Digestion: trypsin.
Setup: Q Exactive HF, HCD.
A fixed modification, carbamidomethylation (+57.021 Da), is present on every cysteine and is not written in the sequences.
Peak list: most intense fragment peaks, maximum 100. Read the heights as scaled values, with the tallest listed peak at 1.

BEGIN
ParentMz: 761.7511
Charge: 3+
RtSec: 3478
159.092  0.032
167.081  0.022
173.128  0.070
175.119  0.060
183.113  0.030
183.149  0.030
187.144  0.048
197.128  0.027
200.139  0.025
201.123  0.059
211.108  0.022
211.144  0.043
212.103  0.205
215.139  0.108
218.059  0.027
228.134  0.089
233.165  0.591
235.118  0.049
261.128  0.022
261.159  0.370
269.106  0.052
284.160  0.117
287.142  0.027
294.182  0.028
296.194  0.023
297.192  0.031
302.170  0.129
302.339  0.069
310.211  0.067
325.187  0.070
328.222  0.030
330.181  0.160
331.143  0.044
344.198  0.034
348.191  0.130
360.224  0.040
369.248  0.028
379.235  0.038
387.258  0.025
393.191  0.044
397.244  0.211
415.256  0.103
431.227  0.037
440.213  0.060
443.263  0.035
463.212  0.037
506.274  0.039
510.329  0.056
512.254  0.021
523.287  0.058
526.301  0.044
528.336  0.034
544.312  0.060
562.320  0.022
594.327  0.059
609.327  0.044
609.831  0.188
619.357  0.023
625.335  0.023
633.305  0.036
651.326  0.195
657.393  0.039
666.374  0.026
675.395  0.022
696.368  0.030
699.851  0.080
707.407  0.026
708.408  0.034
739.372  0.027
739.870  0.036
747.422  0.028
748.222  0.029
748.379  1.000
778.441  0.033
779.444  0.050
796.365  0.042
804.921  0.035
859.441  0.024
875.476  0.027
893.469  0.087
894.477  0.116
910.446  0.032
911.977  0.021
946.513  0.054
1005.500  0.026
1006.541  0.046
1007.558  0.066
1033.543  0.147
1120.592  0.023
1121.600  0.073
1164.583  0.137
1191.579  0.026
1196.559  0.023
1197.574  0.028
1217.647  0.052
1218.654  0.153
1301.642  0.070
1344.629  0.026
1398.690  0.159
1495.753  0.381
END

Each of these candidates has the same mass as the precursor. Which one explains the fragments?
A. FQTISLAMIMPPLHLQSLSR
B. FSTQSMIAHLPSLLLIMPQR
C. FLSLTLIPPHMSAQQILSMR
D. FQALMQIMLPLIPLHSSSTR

Option C. The matched b and y ions number 1 for A, 1 for B, 20 for C and 1 for D.

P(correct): 99%
Assignments: internal-LS-CO = 173.128 | y1 = 175.119 | internal-LS-H2O = 183.113 | internal-IP-CO = 183.149 | internal-LT-CO = 187.144 | internal-LT-H2O = 197.128 | internal-LS = 201.123 | internal-IP = 211.144 | internal-LT = 215.139 | a2 = 233.165 | internal-PH = 235.118 | b2 = 261.159 | internal-HM = 269.106 | internal-SLT-H2O = 284.160 | internal-SLT = 302.170 | internal-LTL-H2O = 310.211 | internal-LTL = 328.222 | b3-H2O = 330.181 | b3 = 348.191 | y3 = 393.191 | internal-LSLT = 415.256 | b4-H2O = 443.263 | internal-PPHM = 463.212 | y4 = 506.274 | b5-H2O = 544.312 | b5 = 562.320 | y5 = 619.357 | y11++ = 651.326 | b6-H2O = 657.393 | y12++ = 699.851 | y13-H2O++ = 739.372 | y13-NH3++ = 739.870 | y6 = 747.422 | y13++ = 748.379 | y14++ = 804.921 | y7 = 875.476 | y16++ = 911.977 | y8 = 946.513 | y9 = 1033.543 | y10 = 1164.583 | y11 = 1301.642 | y12 = 1398.690 | y13 = 1495.753